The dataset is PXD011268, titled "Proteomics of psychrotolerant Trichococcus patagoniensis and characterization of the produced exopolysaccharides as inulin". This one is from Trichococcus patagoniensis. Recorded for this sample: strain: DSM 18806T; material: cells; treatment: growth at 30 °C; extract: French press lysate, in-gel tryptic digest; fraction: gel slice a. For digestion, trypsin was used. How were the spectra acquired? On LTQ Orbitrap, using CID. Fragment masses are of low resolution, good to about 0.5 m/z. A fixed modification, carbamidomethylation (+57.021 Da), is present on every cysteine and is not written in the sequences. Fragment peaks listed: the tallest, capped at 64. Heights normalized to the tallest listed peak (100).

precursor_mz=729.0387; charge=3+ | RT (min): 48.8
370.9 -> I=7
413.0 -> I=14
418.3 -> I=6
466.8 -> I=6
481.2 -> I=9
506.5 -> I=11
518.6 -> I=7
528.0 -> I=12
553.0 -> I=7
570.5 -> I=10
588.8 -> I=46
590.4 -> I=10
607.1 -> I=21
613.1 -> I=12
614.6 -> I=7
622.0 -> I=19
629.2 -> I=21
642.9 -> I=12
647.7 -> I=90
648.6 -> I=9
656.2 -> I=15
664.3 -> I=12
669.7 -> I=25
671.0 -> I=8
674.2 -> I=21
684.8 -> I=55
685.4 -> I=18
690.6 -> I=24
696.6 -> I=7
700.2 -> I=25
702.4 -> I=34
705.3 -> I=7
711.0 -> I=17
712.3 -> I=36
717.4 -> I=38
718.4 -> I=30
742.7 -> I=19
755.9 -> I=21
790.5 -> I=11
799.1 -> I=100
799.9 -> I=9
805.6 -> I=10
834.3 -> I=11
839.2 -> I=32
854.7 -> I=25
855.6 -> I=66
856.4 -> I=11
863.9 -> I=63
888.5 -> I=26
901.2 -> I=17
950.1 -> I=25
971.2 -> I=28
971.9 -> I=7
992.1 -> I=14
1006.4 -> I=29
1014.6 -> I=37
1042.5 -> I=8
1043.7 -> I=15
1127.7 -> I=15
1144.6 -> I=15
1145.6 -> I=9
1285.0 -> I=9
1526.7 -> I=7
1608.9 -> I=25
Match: DESKQAELGSVMAHLAETLR
Reliability: 99%
Mods: none
Theoretical neutral mass: 2184.0845 Da
Precursor mass error: +4.5 ppm
Matched intensity: 41%
Protein match: Methionine--tRNA ligase (metG, A0A2T5IPC9)
Residues: 448-467
Organism: Trichococcus patagoniensis
Observed mass: 2184.094 Da
Residues whose order the peaks leave open: D1-E2, S3-K4, S10-V11, M12-A13, E17-L19
What each peak is: 518.6 y_4, 702.4 y_6, 839.2 y_7, 614.6 y_11(2+), 642.9 y_12(2+), 466.8 y_13(3+), 1526.7 y_14, 799.9 y_15(2+), 863.9 y_16(2+), 971.2 y_18(2+), 647.7 y_18(3+), 901.2 b_8, 1144.6 b_11, 674.2 b_13(2+), 742.7 b_14(2+), 799.1 b_15(2+), 834.3 b_16(2+), 1006.4 b_19(2+), 685.4 y_6-NH3, 629.2 b_12-H2O(2+), 1145.6 b_11 M+1